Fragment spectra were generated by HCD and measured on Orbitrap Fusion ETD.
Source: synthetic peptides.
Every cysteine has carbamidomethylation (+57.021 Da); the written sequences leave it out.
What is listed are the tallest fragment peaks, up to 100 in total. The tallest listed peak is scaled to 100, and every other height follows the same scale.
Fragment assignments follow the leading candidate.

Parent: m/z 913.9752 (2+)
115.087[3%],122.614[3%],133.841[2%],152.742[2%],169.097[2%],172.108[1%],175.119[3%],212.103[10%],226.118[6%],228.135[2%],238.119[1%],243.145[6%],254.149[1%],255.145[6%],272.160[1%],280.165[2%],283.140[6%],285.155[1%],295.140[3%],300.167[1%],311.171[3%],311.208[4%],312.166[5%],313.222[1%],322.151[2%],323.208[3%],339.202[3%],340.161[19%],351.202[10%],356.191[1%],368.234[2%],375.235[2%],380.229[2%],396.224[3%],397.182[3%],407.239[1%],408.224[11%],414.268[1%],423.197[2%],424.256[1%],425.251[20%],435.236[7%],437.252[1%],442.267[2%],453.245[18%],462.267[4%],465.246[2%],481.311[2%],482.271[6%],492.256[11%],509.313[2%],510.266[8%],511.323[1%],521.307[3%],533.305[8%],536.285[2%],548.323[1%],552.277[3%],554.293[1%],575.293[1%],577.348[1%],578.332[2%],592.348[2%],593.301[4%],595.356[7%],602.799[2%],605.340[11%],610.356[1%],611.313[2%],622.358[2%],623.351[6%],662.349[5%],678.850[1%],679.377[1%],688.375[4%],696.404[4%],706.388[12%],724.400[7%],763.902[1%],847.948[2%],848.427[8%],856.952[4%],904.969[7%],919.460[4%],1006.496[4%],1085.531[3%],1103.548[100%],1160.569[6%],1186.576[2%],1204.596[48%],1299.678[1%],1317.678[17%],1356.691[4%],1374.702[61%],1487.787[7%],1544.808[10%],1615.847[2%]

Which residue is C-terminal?
Arginine [R].

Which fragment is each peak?
ion	m/z
y1 +R	175.119
y3 +SL	375.235
y4 +S	462.267
y5 +A	533.305
y6 +E	662.349
y7 +W	848.427
y8 +A	919.460
y9 +S	1006.496
y10 +P	1103.548
y10^2+	552.277
y11 +T	1204.596
y11^2+	602.799
y12 +L	1317.678
y13 +G	1374.702
y14 +L	1487.787
y15 +G	1544.808
y16 +A	1615.847
y17^2+ +P	856.952
b3 +GGP	212.103
b4 +A	283.140
b5 +G	340.161
b6 +L	453.245
b7 +G	510.266
b8 +L	623.351
b9 +T	724.400
y10-H2O	1085.531
y11-H2O	1186.576
y12-H2O	1299.678
y13-H2O	1356.691
y13-H2O^2+	678.850
y15-H2O^2+	763.902
y17-H2O^2+	847.948
b5-H2O	322.151
b6-H2O	435.236
b7-H2O	492.256
b8-H2O	605.340
b9-H2O	706.388
a4	255.145
a5	312.166
a6	425.251
a7	482.271
a8	595.356
a9	696.404
precursor-H2O^2+	904.969
internal-PA	169.097
internal-GPA	226.118
internal-GLG	228.135
internal-GLT-H2O	254.149
internal-GLT	272.160
internal-PAGL	339.202
internal-PAGLG	396.224
internal-PAGLGL	509.313

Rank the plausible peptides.
GGPAGLGLTPSAWEASSLR, probability 0.99

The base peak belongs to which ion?
The peak at m/z 1103.548 is assigned to y10, which represents the last 10 residues (PSAWEASSLR), charge 1+.